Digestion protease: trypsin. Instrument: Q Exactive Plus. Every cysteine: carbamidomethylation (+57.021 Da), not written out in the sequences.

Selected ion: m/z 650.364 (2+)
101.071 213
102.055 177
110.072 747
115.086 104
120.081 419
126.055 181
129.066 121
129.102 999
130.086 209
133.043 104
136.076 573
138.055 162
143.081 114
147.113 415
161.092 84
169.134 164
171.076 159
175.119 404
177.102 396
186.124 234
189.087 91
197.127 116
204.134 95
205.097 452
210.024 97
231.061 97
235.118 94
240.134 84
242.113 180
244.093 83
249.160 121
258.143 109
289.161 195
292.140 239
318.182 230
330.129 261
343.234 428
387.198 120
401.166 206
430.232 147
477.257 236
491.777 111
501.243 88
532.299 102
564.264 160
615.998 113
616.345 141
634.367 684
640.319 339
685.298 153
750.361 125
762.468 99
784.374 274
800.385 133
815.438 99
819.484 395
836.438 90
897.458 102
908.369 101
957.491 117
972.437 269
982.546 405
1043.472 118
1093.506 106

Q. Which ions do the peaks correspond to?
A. 110.072 = Imm-H; 120.081 = Imm-F; 129.102 = y1-H2O; 130.086 = y1-NH3; 136.076 = Imm-Y; 147.113 = y1; 169.134 = internal PV-CO; 177.102 = a2; 186.124 = internal GK; 197.127 = internal PV; 205.097 = b2; 235.118 = internal HP; 292.140 = internal PGH; 318.182 = b3; 343.234 = y3; 491.777 = y9^2; 634.367 = y6; 762.468 = y7; 819.484 = y8; 957.491 = b9; 982.546 = y9

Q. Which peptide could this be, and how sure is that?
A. GFIYGKPGHPVK
Confidence: secure

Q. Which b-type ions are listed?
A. b2, b3 and b9.